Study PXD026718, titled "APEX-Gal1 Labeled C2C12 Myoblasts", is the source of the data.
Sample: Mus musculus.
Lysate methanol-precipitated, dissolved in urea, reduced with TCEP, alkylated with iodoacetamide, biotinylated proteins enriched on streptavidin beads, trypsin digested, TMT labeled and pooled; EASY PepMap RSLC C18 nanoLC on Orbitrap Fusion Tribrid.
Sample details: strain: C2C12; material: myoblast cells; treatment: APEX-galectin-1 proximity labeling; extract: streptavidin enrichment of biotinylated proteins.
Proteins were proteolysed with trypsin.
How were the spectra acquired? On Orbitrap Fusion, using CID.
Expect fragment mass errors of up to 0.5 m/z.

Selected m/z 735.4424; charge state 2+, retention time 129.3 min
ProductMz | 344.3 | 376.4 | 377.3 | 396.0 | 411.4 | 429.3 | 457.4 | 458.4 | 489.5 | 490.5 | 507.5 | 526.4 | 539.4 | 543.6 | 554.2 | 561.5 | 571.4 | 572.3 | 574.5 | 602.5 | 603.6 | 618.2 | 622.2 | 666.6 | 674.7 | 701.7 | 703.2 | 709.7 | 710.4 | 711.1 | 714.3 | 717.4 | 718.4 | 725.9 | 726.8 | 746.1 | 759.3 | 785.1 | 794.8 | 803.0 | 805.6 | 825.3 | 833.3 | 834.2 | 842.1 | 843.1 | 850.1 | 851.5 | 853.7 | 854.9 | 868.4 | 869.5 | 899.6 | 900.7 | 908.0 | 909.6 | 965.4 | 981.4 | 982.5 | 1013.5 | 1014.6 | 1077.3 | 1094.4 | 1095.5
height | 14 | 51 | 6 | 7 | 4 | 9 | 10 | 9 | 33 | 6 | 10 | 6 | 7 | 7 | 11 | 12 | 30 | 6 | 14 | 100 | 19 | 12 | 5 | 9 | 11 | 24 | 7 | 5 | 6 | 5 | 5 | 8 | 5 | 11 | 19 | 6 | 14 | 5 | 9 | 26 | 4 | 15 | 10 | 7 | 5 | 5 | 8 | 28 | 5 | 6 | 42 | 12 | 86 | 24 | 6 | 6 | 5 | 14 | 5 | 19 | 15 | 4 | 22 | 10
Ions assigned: 376.4 y1 +K(+229.16); 489.5 y2 +I; 602.5 y3 +L; 701.7 y4 +V; 899.6 y6 +PT; 1013.5 y7 +N; 507.5 y7 2+; 344.3 b3 +LDD; 457.4 b4 +I; 571.4 b5 +N; 868.4 b8 +PTV; 554.2 b5-NH3; 851.5 b8-NH3; 429.3 a4; 726.8 p-H2O 2+; 377.3 y1 isotope; 490.5 y2 isotope; 572.3 b5 isotope; 603.6 y3 isotope; 869.5 b8 isotope; 900.7 y6 isotope; 1014.6 y7 isotope
Suggested sequence: LDDINPTVLIK(+229.16)
Certainty: 0.99
Error: -0.1 ppm
Share of listed intensity explained: 62%
Protein match: Prostaglandin G/H synthase 2 (Ptgs2, Q05769)
Location: 588-598
Observed mass: 1468.870 Da
Residues whose order the peaks leave open: L1-D3, P6-T7